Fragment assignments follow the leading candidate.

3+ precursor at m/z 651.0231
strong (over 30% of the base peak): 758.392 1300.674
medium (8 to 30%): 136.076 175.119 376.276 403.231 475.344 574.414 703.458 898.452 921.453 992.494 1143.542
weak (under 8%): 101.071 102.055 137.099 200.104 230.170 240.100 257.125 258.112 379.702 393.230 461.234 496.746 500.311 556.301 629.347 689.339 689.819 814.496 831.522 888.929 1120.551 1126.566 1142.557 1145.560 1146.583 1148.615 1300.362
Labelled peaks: y1 376.276, y2 475.344, y3 574.414, y4 703.458, y5 831.522, b4 500.311, b5 629.347, b6 758.392, b7 921.453, b8 992.494, b9 1120.551, y5-NH3 814.496, internal AQ 200.104, internal QQ 257.125, immonium Q 101.071, immonium E 102.055, immonium Y 136.076, intact tag 230.170
Candidate sequences: {"[TMT6plex]-AAGAEEYAQQEVVK[TMT6plex]": "99%"}
Mods: a TMT 6/10/11-plex tag on the N-terminus and a TMT 6/10/11-plex tag on K14 | Theoretical neutral mass: 1950.0464 Da | Mass error: +0.5 ppm | Explained intensity: 52% | Bond coverage: 10 of 13 | Protein match: 2',3'-cyclic-nucleotide 3'-phosphodiesterase (Cnp, P16330) | Taxon: Mus musculus

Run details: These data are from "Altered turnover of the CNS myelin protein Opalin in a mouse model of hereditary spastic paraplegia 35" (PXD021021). Sample organism: Mus musculus. Recorded for this sample: material: brain myelin; mixed conditions: wild type and FA2H knockout at 6, 13 and 17 months. Protease used: trypsin. Instrument = LTQ Orbitrap Velos. Fragments with a clear isotope pattern were recalculated as singly charged ions.